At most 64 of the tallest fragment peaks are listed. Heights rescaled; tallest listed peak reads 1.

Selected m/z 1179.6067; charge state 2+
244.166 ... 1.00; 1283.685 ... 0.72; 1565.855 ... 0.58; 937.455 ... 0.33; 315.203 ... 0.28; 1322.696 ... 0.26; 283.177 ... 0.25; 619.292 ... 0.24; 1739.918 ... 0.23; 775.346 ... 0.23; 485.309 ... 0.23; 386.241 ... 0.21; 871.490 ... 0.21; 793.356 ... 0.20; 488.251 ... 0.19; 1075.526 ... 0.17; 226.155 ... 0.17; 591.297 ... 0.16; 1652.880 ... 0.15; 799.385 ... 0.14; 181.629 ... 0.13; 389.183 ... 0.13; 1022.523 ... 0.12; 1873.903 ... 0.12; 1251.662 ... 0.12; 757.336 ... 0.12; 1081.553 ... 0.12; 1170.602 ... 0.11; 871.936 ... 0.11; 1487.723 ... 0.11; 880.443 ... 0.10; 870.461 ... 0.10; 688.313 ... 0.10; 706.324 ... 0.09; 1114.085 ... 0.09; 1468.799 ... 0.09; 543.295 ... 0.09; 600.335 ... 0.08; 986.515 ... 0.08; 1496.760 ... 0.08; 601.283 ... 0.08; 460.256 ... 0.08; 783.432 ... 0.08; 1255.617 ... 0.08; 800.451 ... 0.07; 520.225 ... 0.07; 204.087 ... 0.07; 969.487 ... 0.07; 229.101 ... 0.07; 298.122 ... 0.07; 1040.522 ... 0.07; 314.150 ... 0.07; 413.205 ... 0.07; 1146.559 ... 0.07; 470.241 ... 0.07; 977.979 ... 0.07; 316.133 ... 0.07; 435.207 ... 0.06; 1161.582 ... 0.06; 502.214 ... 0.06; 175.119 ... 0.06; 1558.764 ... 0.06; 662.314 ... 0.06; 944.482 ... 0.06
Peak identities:
244.166: y2
315.203: y3
386.241: y4
485.309: y5
600.335: y6
800.451: y8
871.490: y9
986.515: y10
1283.685: y13
1468.799: y15
1565.855: y16
783.432: y16++
1652.880: y17
1739.918: y18
870.461: y18++
1114.085: y23++
229.101: b2
316.133: b3
520.225: b5
619.292: b6
706.324: b7
793.356: b8
1075.526: b11
1487.723: b15
1558.764: b16
1873.903: b19
937.455: b19++
226.155: y2-H2O
969.487: y10-NH3
298.122: b3-H2O
502.214: b5-H2O
601.283: b6-H2O
688.313: b7-H2O
775.346: b8-H2O
1255.617: b13-H2O
977.979: b20-H2O++
591.297: a6
1170.602: precursor-H2O++
283.177: internal PGK
389.183: internal PSFG
413.205: internal PTVD
488.251: internal PSFGV
Peptide: MPSFGVSSPGKPTVDASLDVAAPK
Match confidence: 0.99
Other contenders: none close
PTMs: none
Matched intensity: 78%
Backbone bonds with an ion: 17 of 23
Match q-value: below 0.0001
Species: Cricetulus griseus
Order taken from the database: F4-G5, G10-K11, P12-V14, S17-L18, P23-K24

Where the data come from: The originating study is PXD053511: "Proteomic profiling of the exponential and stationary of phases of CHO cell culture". The material is from Cricetulus griseus. Sample conditions: strain: CHO-K1GS (non-antibody producing); material: cell pellet; medium: CD FortiCHO with 4 mM L-glutamine; treatment: cycloheximide before harvest; dose: 100 µg/ml for 5 min; time: 96 h (exponential phase). Protein cleavage by trypsin. Peptides were fragmented with HCD and the spectra were recorded on Orbitrap Eclipse.